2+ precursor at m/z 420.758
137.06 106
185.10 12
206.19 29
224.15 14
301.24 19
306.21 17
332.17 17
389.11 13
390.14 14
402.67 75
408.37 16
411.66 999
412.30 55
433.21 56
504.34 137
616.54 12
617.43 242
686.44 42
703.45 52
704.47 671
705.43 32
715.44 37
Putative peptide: K[+8.0142]SIATFR[+10.0083], secure
Modifications: a heavy SILAC label on K1 and a heavy SILAC label on R7
Molecular formula: C25[13C]12H63N5[15N]6O10
Calculated mass: 839.4984 Da
Intensity explained: 84%
Neutral mass: 839.501 Da
Stretches of unproven order: T5-R7
Identified fragments: 433.21 is y3; 504.34 is y4; 617.43 is y5; 704.47 is y6; 224.15 is b2; 408.37 is b4; 686.44 is y6-H2O; 206.19 is b2-H2O; 411.66 is p-H2O++; 705.43 is y6 isotope

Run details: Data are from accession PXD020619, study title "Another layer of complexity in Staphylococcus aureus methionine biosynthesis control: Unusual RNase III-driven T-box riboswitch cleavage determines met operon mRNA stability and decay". The sample was prepared from Staphylococcus aureus subsp. aureus str. Newman. The peptides result from digestion with trypsin. Method used for fragmentation: CID. Fragments were measured at unit resolution, so match them within 0.5 m/z.